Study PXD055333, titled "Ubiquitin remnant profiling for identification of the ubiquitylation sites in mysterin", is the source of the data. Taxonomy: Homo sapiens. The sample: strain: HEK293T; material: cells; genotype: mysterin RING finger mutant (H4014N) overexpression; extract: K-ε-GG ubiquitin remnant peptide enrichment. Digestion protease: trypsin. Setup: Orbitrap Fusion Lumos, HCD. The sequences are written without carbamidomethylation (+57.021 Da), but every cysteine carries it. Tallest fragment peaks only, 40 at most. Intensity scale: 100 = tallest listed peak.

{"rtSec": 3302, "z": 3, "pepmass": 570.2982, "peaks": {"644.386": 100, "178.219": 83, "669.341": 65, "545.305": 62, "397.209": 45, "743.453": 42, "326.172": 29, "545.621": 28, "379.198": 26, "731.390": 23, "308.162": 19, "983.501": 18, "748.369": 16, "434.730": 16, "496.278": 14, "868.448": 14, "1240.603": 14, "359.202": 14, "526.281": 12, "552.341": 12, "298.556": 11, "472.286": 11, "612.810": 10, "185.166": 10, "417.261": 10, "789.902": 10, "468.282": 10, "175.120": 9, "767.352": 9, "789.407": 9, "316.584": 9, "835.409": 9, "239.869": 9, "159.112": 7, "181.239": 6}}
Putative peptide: EK[GG]LDLQHCVLPSR
Probability: 0.99
Modified residues: a diglycine remnant of ubiquitin on K2; Monoisotopic mass: 1707.8726 Da; Precursor mass error: +0.1 ppm; Backbone bonds with an ion: 7 of 12; Species: Homo sapiens; Measured neutral mass: 1707.873 Da
Ions assigned:
175.120,y1
359.202,y3
434.730,y7^2
472.286,y4
612.810,y10^2
669.341,y11^2
731.390,y6
868.448,y7